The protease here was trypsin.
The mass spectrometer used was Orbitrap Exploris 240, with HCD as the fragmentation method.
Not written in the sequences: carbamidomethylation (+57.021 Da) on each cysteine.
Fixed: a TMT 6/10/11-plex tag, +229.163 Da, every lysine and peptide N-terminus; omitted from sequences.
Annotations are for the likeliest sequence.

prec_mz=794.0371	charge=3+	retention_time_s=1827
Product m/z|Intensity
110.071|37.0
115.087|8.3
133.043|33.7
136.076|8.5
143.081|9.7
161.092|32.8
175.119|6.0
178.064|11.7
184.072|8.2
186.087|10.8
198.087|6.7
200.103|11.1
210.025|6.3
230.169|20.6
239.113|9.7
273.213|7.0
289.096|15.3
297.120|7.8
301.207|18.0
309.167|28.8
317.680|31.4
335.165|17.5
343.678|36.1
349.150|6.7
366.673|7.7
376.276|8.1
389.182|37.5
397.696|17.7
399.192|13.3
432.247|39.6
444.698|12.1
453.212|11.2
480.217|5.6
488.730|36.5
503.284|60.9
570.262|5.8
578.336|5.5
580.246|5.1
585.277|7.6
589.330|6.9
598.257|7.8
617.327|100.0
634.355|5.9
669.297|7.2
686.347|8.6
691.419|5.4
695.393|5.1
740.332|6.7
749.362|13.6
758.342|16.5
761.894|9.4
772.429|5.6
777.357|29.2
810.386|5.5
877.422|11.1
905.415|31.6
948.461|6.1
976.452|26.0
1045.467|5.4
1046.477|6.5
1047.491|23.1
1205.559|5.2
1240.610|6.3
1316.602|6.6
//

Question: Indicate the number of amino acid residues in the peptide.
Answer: The peptide has 22 residues.

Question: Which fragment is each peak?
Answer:
y2+: 161.092
y9+: 758.342
y13+: 1205.559
b1+: 301.207
b2+: 432.247
b3+: 503.284
b4+: 617.327
b5+: 777.357
b6+: 905.415
b7+: 976.452
b8+: 1047.491
b18++: 1046.477
y2-H2O+: 143.081
y9-H2O+: 740.332
a1+: 273.213
a4+: 589.330
a5+: 749.362
a6+: 877.422
a7+: 948.461
internal AN: 186.087
internal QA: 200.103
internal HT: 239.113
internal CQ: 289.096
internal GQY: 349.150
immonium H: 110.071
immonium C(cam): 133.043
immonium Y: 136.076
intact tag: 230.169

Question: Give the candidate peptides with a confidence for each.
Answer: AMANCQAAQGQYVHTGSSGAAA
Reliability: very strong, 99%